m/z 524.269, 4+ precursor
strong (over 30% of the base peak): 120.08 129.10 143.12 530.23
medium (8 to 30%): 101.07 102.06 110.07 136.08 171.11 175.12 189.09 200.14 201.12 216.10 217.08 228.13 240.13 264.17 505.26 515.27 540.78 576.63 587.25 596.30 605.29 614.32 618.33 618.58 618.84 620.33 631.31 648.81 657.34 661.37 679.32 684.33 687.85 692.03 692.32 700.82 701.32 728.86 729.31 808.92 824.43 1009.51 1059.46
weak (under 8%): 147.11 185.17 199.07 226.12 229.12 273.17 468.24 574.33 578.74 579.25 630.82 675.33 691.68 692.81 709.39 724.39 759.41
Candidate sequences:
1) EKLQDIASEAGQYSAEKAR [99%]
Chemical formula: C88H144N26O33
Calculated mass: 2093.0389 Da
Intensity explained: 27%
Bonds covered: 10 of 18
Assignments: y1 (175.12); y5 (574.33); y6 (661.37); y7 (824.43); y9 (1009.51); y9^2 (505.26); y10^2 (540.78); y11^2 (605.29); y12^2 (648.81); y13^2 (684.33); b5 (614.32); y8-17^2 (468.24); y13-18^2 (675.33); b2-18 (240.13); b5-18 (596.30); b6-18 (709.39); a1 (102.06); Imm-Q (101.07); Imm-Y (136.08)

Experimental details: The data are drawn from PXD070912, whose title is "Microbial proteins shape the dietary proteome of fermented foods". The sample was digested using trypsin. Precursors were fragmented using HCD; instrument: Orbitrap Exploris 480.